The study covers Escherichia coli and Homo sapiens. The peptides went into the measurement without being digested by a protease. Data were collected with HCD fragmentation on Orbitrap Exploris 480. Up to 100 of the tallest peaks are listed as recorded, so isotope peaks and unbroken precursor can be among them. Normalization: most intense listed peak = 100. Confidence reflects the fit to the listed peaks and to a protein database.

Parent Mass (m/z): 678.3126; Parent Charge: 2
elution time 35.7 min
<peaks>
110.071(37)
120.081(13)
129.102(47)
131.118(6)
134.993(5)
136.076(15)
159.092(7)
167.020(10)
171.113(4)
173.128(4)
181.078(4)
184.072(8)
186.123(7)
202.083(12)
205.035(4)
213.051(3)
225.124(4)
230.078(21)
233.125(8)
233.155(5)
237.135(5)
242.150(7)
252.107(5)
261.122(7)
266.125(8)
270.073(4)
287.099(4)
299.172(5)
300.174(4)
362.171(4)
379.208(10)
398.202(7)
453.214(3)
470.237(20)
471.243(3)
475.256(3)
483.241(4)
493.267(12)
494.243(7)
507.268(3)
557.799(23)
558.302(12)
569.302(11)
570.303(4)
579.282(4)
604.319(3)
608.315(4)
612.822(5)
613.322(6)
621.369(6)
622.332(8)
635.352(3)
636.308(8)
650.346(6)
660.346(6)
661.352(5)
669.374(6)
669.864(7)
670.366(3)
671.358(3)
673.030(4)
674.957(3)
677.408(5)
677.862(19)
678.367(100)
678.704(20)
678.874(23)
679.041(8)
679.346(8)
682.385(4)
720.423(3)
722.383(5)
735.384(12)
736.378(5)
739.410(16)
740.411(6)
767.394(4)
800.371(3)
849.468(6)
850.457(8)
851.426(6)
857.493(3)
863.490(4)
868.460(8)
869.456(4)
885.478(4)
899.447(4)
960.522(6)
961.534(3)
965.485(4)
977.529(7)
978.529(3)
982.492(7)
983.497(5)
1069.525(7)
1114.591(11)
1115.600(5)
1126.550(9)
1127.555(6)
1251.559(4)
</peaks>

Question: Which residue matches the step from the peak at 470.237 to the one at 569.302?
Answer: The gap is 99.065, which matches valine (V), residue mass 99.068.

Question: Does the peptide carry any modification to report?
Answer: The answer is no.

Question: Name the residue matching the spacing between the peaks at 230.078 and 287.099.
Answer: Taking the difference yields 57.021, in agreement with glycine (G), residue mass 57.021.

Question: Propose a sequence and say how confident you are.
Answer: NDGSNEGIVHNSL, 99%

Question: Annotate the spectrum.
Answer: [(110.071, "immonium H"), (202.083, "a2+"), (213.051, "b2-NH3+"), (230.078, "b2+"), (270.073, "b3-NH3+"), (287.099, "b3+"), (453.214, "y4-NH3+"), (470.237, "y4+"), (471.243, "y4+ isotope"), (483.241, "y9-NH3++"), (569.302, "y5+"), (570.303, "y5+ isotope"), (682.385, "y6+"), (722.383, "y7-NH3+"), (739.410, "y7+"), (740.411, "y7+ isotope"), (851.426, "y8-NH3+"), (868.460, "y8+"), (869.456, "y8+ isotope"), (982.492, "y9+"), (983.497, "y9+ isotope"), (1069.525, "y10+"), (1126.550, "y11+"), (1127.555, "y11+ isotope")]

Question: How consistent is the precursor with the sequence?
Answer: theoretical_mz=678.3129; error=-0.5 ppm.